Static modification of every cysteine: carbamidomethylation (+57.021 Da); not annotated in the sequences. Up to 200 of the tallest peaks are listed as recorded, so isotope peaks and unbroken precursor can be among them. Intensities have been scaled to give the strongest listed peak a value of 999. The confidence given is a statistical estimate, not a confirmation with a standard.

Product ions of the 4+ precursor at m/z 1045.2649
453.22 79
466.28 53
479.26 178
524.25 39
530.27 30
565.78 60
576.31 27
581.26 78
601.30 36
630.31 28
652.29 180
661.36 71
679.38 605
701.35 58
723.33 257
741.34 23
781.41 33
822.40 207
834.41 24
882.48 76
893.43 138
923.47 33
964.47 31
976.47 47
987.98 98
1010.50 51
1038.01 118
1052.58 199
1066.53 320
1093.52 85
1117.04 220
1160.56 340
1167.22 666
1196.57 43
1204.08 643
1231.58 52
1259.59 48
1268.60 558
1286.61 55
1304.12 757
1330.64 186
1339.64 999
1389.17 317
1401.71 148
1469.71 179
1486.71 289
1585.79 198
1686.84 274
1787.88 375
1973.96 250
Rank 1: VTPQPGVPPEEAGAAVAAESSTGTWTTVW(diox)TDGLTSLDRYK
Estimated probability: 0.85
Modifications: dioxidation on W29; Formula: C183H281N47O65; Calculated mass: 4177.0128 Da; Error: +4.2 ppm; Stretches of unproven order: V1-V7, P8-A14, W29-D31, G32-L33, S35-D37, R38-K40
Matched peaks: 466.28 y(3); 781.41 y(6); 882.48 y(7); 1052.58 y(9); 1486.71 y(12); 1585.79 y(13); 1686.84 y(14); 1787.88 y(15); 1973.96 y(16); 1038.01 y(17)++; 1066.53 y(18)++; 1117.04 y(19)++; 1160.56 y(20)++; 1204.08 y(21)++; 1268.60 y(22)++; 1304.12 y(23)++; 1339.64 y(24)++; 893.43 y(24)+++; 1389.17 y(25)++; 1167.22 y(33)+++; 679.38 b(7); 1330.64 b(14); 1401.71 b(15); 1469.71 y(12)-NH3; 1259.59 y(22)-H2O++; 661.36 b(7)-H2O; 479.26 internal PQPGV; 581.26 internal PPEEAG

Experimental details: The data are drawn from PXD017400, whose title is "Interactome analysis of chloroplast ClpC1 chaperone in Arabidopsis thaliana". The analysed material came from Arabidopsis thaliana. The sample: material: rosette leaf, StrepTactin affinity eluate. Cleaved with trypsin. The experiment used Q Exactive as its mass spectrometer.